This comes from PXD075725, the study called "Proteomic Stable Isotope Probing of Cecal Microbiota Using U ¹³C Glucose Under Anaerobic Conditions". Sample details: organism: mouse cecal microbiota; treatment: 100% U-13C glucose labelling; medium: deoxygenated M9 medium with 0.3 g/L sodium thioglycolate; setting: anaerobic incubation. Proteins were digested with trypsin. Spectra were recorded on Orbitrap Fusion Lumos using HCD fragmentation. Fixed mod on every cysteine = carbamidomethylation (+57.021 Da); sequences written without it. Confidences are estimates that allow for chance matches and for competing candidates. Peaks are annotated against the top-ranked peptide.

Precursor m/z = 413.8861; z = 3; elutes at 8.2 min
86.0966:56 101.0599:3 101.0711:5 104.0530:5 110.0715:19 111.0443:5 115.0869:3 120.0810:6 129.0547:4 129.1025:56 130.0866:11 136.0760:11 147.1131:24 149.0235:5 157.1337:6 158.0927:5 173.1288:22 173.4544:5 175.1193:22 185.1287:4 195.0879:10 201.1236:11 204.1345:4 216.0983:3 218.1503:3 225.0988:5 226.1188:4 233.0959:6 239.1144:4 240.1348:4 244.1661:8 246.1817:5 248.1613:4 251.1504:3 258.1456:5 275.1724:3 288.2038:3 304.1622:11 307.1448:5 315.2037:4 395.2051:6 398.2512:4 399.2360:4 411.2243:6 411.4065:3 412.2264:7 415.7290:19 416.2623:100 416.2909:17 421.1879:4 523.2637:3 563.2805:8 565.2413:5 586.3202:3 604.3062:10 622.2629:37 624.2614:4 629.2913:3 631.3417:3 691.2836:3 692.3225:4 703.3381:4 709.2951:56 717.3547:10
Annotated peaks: 86.0966 is Imm-L/I; 101.0711 is Imm-Q; 110.0715 is Imm-H; 120.0810 is b2-H2O++; 158.0927 is y1-NH3; 175.1193 is y1; 240.1348 is b2-NH3; 304.1622 is y2; 523.2637 is b4; 604.3062 is y5
Best hit: KQEHIGKDER [high]
Elemental formula: C51H86N18O18
Monoisotopic mass: 1238.6367 Da
Mass error: -0.2 ppm
Matched intensity: 20%
Neutral mass: 1238.636 Da
Order not shown by the fragments: K1-H4, G6-D8